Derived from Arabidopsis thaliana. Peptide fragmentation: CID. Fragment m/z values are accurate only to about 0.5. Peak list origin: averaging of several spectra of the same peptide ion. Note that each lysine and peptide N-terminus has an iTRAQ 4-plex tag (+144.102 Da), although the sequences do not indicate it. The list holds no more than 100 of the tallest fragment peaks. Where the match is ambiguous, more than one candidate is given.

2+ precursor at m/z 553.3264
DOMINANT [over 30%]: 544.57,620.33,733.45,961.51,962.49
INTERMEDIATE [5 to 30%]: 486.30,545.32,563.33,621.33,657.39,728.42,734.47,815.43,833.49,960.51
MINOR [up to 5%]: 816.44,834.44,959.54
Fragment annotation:
b3: 486.30
parent-H2O^2: 544.57
y4: 563.33
y5: 620.33
y5 iso1: 621.33
b5: 657.39
b6: 728.42
y6: 733.45
y6 iso1: 734.47
Leading candidate: EVLGNASK
Assignment confidence: high
Residues the ladder does not order: E1-V2, S7-K8